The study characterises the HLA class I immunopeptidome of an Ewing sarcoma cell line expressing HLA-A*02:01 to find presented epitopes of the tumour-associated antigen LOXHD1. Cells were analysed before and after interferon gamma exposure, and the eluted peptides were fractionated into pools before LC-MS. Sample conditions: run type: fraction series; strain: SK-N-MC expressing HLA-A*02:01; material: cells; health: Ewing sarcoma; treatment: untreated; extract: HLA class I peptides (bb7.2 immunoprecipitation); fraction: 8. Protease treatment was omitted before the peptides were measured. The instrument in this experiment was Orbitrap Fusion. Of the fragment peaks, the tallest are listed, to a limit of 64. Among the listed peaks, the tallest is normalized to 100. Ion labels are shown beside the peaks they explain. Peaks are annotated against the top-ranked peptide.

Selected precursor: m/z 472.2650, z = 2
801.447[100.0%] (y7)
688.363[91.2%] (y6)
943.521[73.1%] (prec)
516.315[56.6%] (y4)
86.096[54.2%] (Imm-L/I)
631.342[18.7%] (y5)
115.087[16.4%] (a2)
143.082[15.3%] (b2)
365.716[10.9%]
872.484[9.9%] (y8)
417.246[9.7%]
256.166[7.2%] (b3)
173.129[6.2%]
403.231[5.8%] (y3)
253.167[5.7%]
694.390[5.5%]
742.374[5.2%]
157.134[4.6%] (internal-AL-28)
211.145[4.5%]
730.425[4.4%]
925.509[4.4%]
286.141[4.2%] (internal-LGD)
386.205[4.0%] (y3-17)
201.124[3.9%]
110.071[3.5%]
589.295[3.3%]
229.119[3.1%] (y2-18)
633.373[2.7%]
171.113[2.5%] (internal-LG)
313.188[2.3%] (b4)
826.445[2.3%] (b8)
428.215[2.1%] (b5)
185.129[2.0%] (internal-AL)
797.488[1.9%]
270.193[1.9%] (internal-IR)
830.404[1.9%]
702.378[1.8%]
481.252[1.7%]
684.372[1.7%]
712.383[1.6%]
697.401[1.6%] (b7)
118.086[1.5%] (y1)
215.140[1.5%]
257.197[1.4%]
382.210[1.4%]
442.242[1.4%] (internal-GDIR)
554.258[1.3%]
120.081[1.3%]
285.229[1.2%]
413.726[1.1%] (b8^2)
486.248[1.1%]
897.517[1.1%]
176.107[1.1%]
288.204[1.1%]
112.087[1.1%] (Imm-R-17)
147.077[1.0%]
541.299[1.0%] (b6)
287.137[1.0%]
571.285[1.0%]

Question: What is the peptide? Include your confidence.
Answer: AALGDIREV, almost certain, 99%

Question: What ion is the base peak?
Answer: mz=801.447; ion=y7; description=the last 7 residues (LGDIREV), charge 1+

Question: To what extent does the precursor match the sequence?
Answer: The m/z should be 472.2640 in theory, so the error is +2.1 ppm.

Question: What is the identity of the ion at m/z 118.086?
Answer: m/z 118.086 = y1; the last residue (V), charge 1+.